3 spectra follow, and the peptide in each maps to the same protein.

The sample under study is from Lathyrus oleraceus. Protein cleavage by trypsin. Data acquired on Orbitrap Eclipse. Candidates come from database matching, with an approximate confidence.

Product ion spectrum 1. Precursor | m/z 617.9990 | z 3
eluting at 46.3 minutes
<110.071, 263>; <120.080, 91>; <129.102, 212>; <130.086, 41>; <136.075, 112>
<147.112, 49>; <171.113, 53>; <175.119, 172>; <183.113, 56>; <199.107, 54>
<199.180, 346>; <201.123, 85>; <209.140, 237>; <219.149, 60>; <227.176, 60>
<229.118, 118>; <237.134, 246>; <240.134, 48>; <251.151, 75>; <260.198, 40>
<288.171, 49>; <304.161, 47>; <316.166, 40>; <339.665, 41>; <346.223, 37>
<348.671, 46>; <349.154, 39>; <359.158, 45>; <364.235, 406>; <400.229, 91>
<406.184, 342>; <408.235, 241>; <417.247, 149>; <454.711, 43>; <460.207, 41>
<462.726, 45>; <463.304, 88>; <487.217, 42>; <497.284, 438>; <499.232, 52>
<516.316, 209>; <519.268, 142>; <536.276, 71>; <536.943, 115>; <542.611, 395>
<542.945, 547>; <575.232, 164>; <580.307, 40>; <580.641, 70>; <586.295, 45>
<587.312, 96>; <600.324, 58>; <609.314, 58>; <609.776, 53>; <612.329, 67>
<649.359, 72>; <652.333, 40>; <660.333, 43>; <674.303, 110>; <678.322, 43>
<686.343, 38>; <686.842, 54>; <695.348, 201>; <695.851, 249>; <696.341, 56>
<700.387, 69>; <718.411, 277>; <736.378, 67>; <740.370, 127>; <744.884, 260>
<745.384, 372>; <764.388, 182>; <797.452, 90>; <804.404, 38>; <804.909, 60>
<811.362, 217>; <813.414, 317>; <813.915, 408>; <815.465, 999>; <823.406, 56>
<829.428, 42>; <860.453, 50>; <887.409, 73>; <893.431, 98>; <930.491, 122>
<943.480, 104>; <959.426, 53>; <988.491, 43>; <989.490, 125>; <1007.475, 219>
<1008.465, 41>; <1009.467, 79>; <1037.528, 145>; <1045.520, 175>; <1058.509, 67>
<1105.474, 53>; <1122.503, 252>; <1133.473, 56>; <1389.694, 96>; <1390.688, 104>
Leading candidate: IIHVSEKDDPTTVIER [0.99]
Ions assigned: 175.12: y1, 304.16: y2, 417.25: y3, 516.32: y4, 718.41: y6, 815.47: y7, 408.24: y7++, 930.49: y8, 1045.52: y9, 587.31: y10++, 1389.69: y12, 695.35: y12++, 744.88: y13++, 813.41: y14++, 542.61: y14+++, 580.31: y15+++, 227.18: b2, 364.24: b3, 463.30: b4, 1037.53: b9, 519.27: b9++, 797.45: y7-H2O, 686.34: y12-H2O++, 686.84: y12-NH3++, 804.40: y14-H2O++, 346.22: b3-H2O, 609.31: b11-H2O++, 660.33: b12-NH3++, 199.18: a2, 612.33: parent-NH3+++, 171.11: int(PT-CO), 183.11: int(TV-H2O), 199.11: int(PT), 201.12: int(TV), 209.14: int(HV-CO), 237.13: int(HV), 251.15: int(IH), 359.16: int(KDD), 460.21: int(SEKD), 110.07: immonium H, 542.95: y14+++ isotope, 580.64: y15+++ isotope, 695.85: y12++ isotope, 745.38: y13++ isotope, 804.91: y14-H2O++ isotope, 813.92: y14++ isotope, 1390.69: y12 isotope

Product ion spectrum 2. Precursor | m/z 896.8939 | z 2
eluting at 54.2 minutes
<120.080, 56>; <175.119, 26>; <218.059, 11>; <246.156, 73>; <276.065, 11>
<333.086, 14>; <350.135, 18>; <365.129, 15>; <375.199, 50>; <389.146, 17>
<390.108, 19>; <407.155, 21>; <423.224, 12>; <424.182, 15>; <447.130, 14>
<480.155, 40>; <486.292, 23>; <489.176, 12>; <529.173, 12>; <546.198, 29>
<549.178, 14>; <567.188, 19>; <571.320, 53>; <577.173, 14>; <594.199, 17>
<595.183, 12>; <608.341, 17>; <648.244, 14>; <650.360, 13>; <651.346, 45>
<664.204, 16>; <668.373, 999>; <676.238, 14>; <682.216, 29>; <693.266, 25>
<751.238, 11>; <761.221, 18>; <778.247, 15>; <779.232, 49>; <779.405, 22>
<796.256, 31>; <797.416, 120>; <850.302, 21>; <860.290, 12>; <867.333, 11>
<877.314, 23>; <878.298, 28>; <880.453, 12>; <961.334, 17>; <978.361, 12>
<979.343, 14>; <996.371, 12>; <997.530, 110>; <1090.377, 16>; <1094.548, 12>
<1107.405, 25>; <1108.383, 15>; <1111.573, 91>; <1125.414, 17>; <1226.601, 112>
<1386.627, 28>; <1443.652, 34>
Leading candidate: SDFGC[+57.0215]DNVTEPPVEAR [0.99]
Ions assigned: 175.12: y1, 246.16: y2, 375.20: y3, 571.32: y5, 668.37: y6, 797.42: y7, 997.53: y9, 1111.57: y10, 1226.60: y11, 1386.63: y12, 1443.65: y13, 350.14: b3, 407.16: b4, 567.19: b5, 682.22: b6, 796.26: b7, 996.37: b9, 1125.41: b10, 650.36: y6-H2O, 651.35: y6-NH3, 779.41: y7-H2O, 880.45: y8-H2O, 1094.55: y10-NH3, 389.15: b4-H2O, 549.18: b5-H2O, 664.20: b6-H2O, 778.25: b7-H2O, 779.23: b7-NH3, 877.31: b8-H2O, 878.30: b8-NH3, 978.36: b9-H2O, 979.34: b9-NH3, 1107.41: b10-H2O, 1108.38: b10-NH3, 218.06: int(GC[+57.0215]), 276.07: int(C[+57.0215]D), 333.09: int(GC[+57.0215]D), 365.13: int(FGC[+57.0215]), 390.11: int(C[+57.0215]DN), 423.22: int(EPPV), 447.13: int(GC[+57.0215]DN), 480.16: int(DFGC[+57.0215]), 489.18: int(C[+57.0215]DNV), 120.08: immonium F

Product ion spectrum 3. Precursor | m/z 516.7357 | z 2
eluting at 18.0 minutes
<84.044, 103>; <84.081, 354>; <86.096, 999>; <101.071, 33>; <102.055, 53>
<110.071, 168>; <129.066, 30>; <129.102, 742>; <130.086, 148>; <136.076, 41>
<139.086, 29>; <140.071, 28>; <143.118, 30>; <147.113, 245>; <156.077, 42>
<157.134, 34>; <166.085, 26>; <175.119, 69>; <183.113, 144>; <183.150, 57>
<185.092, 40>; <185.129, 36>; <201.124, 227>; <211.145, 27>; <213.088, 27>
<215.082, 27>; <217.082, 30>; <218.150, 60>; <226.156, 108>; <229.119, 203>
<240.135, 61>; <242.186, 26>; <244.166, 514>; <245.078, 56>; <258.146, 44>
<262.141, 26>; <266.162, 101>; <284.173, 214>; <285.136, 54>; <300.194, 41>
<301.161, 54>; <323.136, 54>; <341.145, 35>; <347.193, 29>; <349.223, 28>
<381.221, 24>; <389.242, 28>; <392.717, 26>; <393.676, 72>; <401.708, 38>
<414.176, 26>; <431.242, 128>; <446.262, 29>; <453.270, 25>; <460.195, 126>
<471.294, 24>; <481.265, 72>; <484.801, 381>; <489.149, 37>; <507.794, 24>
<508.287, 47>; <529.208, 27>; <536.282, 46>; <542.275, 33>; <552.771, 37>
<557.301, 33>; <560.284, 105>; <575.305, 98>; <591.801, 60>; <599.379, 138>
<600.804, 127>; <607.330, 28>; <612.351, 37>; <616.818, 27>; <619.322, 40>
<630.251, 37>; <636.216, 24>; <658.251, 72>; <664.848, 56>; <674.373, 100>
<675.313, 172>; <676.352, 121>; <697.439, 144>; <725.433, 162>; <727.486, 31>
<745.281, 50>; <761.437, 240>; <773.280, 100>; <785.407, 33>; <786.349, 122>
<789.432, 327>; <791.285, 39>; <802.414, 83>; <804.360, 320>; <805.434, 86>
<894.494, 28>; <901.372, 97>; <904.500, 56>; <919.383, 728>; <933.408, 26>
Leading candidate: IDEDEFHK [0.99]
Ions assigned: 147.11: y1, 284.17: y2, 431.24: y3, 560.28: y4, 675.31: y5, 804.36: y6, 919.38: y7, 460.20: y7++, 229.12: b2, 129.10: y1-H2O, 130.09: y1-NH3, 266.16: y2-H2O, 542.28: y4-H2O, 786.35: y6-H2O, 393.68: y6-H2O++, 901.37: y7-H2O, 201.12: a2, 414.18: int(EFH), 489.15: int(DEDE), 529.21: int(DEFH), 84.04: immonium E-H2O, 84.08: immonium K-NH3, 86.10: immonium L/I, 102.06: immonium E, 110.07: immonium H

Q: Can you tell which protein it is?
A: Plastid transcriptionally active 6 (KIW84_052575, A0A9D5AFF5, Pisum sativum).

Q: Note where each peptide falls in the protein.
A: IDEDEFHK (122-129), SDFGCDNVTEPPVEAR (184-199), IIHVSEKDDPTTVIER (279-294).

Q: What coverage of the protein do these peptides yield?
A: The peptides include 40 of the 320 residues of the protein (12%).